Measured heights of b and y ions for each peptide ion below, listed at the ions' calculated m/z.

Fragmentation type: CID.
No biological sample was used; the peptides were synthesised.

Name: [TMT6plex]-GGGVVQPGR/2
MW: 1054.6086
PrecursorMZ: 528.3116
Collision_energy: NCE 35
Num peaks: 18
175.119 16 y1
287.192 4 b1
328.198 1 y6^2
329.193 20 y3
344.213 3 b2
356.709 1 y7^2
385.219 2 y8^2
401.235 4 b3
457.252 10 y4
500.303 34 b4
556.320 9 y5
599.371 33 b5
655.389 4 y6
712.410 6 y7
727.430 100 b6
769.432 8 y8
824.483 1 b7
881.504 23 b8

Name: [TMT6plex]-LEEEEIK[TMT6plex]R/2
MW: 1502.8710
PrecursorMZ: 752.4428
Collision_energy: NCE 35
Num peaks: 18
343.254 27 b1
387.755 5 y4^2
452.277 19 y5^2
472.297 66 b2
516.798 37 y6^2
532.377 17 y2
581.319 15 y7^2
601.339 66 b3
645.461 73 y3
665.387 100 b7^2
730.382 86 b4
774.503 56 y4
859.425 94 b5
903.546 67 y5
972.509 32 b6
1032.589 52 y6
1161.631 47 y7
1329.767 61 b7

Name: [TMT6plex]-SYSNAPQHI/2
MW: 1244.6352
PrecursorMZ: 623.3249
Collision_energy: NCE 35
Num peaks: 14
247.640 1 y4^2
269.161 20 y2
317.202 1 b1
397.219 2 y3
480.266 4 b2
494.272 20 y4
557.778 100 b8^2
565.309 6 y5
567.298 57 b3
681.341 11 b4
752.378 51 b5
766.384 1 y7
849.430 3 b6
977.489 57 b7

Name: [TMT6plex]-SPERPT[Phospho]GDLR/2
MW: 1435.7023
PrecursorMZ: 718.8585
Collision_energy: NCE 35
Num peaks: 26
288.203 100 y2
317.202 9 b1
321.136 1 y5^2
398.729 3 b5^2
403.230 4 y3
414.255 4 b2
447.713 12 y7^2
460.251 25 y4
489.236 9 b6^2
512.235 3 y8^2
517.747 6 b7^2
543.298 26 b3
560.761 10 y9^2
575.261 6 b8^2
631.803 13 b9^2
641.265 18 y5
699.399 18 b4
738.318 2 y6
796.451 10 b5
894.419 9 y7
977.465 7 b6
1023.462 2 y8
1034.487 7 b7
1120.515 10 y9
1149.514 71 b8
1262.598 6 b9

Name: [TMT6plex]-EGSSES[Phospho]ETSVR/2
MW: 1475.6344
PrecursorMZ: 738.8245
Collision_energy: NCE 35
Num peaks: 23
274.187 12 y2
359.213 31 b1
361.219 23 y3
379.658 3 y6^2
416.234 11 b2
444.179 4 y7^2
462.267 78 y4
487.695 8 y8^2
503.266 22 b3
531.211 6 y9^2
590.298 23 b4
591.310 100 y5
719.341 47 b5
758.308 20 y6
886.339 5 b6
887.351 8 y7
974.383 7 y8
1015.382 10 b7
1061.415 7 y9
1116.430 4 b8
1118.436 18 y10
1203.462 5 b9
1302.530 12 b10

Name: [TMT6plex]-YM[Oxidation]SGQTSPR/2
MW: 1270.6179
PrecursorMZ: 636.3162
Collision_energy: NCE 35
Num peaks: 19
230.629 13 y4^2
272.172 9 y2
294.659 1 y5^2
359.204 10 y3
366.685 9 y7^2
393.234 18 b1
440.203 2 y8^2
460.251 11 y4
540.269 15 b2
588.310 29 y5
627.301 100 b3
645.331 9 y6
684.322 6 b4
732.363 14 y7
812.381 8 b5
879.399 11 y8
913.429 11 b6
1000.461 25 b7
1097.513 4 b8

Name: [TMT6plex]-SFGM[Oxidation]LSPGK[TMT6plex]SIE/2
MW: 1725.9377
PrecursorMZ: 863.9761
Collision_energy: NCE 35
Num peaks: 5
690.391 67 b9^2
733.908 67 b10^2
781.412 67 b5
790.450 100 b11^2
946.541 67 y7

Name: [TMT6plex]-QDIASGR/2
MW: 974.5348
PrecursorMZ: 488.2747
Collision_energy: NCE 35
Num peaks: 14
175.119 13 y1
195.608 1 y4^2
232.140 2 y2
309.664 1 y6^2
319.172 3 y3
358.229 10 b1
390.210 5 y4
473.256 100 b2
503.294 80 y5
586.340 13 b3
618.321 13 y6
657.377 22 b4
744.409 12 b5
801.430 13 b6

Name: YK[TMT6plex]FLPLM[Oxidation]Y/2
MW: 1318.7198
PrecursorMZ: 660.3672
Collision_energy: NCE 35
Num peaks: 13
329.117 12 y2
439.771 11 b5^2
442.201 2 y3
496.313 17 b6^2
521.328 9 b2
539.253 78 y4
569.830 100 b7^2
578.836 10 y7^2
668.397 4 b3
781.481 95 b4
799.406 4 y6
878.534 1 b5
991.618 14 b6

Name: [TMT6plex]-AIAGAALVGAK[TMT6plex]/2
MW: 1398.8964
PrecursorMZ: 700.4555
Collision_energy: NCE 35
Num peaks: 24
301.207 40 b1
358.747 2 y5^2
376.276 29 y1
414.291 48 b2
447.313 14 y2
458.295 2 y8^2
485.328 36 b3
493.813 1 y9^2
504.334 100 y3
542.350 27 b4
550.355 3 y10^2
603.403 53 y4
613.387 45 b5
684.424 56 b6
716.487 34 y5
787.524 37 y6
797.508 62 b7
858.561 13 y7
896.577 52 b8
915.582 51 y8
953.598 17 b9
986.620 52 y9
1024.635 10 b10
1099.704 24 y10

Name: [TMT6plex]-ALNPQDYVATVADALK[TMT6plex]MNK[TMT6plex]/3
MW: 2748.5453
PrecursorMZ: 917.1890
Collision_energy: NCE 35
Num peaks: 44
301.207 12 b1
376.276 15 y1
414.291 16 b2
489.812 8 y4^2
490.319 14 y2
528.334 64 b3
546.354 9 y5^2
581.873 86 y6^2
621.359 29 y3
625.387 4 b4
639.386 12 y7^2
674.905 12 y8^2
724.439 7 y9^2
753.446 11 b5
774.963 19 y10^2
810.481 24 y11^2
860.016 13 y12^2
868.473 81 b6
941.547 61 y13^2
978.617 28 y4
999.061 7 y14^2
1031.536 23 b7
1063.090 2 y15^2
1065.104 38 b16^2
1091.701 16 y5
1111.616 100 y16^2
1130.604 35 b8
1162.738 21 y6
1168.638 30 y17^2
1187.646 27 b18^2
1201.641 11 b9
1225.180 23 y18^2
1277.765 15 y7
1302.689 5 b10
1348.802 28 y8
1401.758 2 b11
1447.871 7 y9
1472.795 3 b12
1548.918 7 y10
1587.822 21 b13
1619.955 8 y11
1658.859 2 b14
1719.024 1 y12
1771.943 2 b15